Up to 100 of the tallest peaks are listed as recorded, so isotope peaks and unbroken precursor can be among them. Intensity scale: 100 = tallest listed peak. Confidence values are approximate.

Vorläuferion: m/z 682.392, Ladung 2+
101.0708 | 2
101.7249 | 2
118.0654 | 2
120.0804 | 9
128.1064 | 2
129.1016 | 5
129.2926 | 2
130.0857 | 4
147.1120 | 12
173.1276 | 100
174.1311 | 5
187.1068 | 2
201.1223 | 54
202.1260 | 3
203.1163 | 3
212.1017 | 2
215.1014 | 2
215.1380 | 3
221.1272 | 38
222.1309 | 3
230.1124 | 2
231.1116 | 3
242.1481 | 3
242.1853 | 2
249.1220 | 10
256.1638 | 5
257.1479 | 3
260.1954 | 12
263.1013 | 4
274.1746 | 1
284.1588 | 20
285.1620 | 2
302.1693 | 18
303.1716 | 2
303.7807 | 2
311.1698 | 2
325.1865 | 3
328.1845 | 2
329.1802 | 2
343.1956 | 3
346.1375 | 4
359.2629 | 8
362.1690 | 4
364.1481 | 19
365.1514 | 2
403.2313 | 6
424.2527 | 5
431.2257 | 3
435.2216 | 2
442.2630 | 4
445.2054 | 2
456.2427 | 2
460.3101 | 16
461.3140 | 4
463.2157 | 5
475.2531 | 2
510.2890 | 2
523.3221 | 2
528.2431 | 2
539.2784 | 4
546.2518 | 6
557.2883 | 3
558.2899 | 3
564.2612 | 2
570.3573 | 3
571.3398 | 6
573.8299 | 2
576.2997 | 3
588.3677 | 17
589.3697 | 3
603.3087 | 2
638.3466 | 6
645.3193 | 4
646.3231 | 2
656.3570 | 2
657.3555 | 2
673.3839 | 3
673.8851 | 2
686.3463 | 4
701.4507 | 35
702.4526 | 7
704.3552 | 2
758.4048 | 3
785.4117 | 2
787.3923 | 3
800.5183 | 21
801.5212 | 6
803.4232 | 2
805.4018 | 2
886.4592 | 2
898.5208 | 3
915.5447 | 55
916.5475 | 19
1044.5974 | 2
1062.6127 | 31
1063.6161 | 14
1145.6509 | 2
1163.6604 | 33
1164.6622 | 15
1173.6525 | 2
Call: SLTFDVLQTVLK 0.99
PTMs: none
Intensity explained: 89%
Bond coverage: 10 of 11
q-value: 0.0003
Protein: DELTA-actitoxin-Afr1c (A0A515MEN7)
Position in protein: 13-24
Precursor neutral mass: 1362.769 Da
Peptide ends: one end was not made by the enzyme
Identified fragments:
147.1120: y(1)
260.1954: y(2)
359.2629: y(3)
460.3101: y(4)
588.3677: y(5)
701.4507: y(6)
800.5183: y(7)
915.5447: y(8)
1062.6127: y(9)
1163.6604: y(10)
201.1223: b(2)
302.1693: b(3)
564.2612: b(5)
129.1016: y(1)-H2O
130.0857: y(1)-NH3
242.1853: y(2)-H2O
570.3573: y(5)-H2O
571.3398: y(5)-NH3
898.5208: y(8)-NH3
1044.5974: y(9)-H2O
1145.6509: y(10)-H2O
284.1588: b(3)-H2O
431.2257: b(4)-H2O
546.2518: b(5)-H2O
645.3193: b(6)-H2O
758.4048: b(7)-H2O
886.4592: b(8)-H2O
173.1276: a(2)
274.1746: a(3)
673.3839: parent-H2O^2
187.1068: int DV-CO
212.1017: int QT-H2O
215.1014: int DV
215.1380: int LT
221.1272: int TF-CO
230.1124: int QT
231.1116: int TF-H2O
242.1481: int LQ
249.1220: int TF
263.1013: int FD
311.1698: int QTV-H2O
325.1865: int LQT-H2O
328.1845: int DVL
329.1802: int QTV
343.1956: int LQT
346.1375: int TFD-H2O
362.1690: int FDV
364.1481: int TFD
442.2630: int VLQT
456.2427: int DVLQ
463.2157: int TFDV
475.2531: int FDVL
101.0708: imm Q
120.0804: imm F
174.1311: a(2) iso1
202.1260: b(2) iso1
222.1309: int TF-CO iso1
285.1620: b(3)-H2O iso1
303.1716: b(3) iso1
365.1514: int TFD iso1
461.3140: y(4) iso1
589.3697: y(5) iso1
646.3231: b(6)-H2O iso1
673.8851: parent-H2O^2 iso1
702.4526: y(6) iso1
801.5212: y(7) iso1
916.5475: y(8) iso1
1063.6161: y(9) iso1
1164.6622: y(10) iso1

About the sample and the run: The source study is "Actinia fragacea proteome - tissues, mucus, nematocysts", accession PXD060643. The biological source of the sample is Actinia fragacea. The sample: extract: SDT buffer protein extract, trypsin digest. Peptides were produced with trypsin as the protease. Acquired on Q Exactive HF with HCD.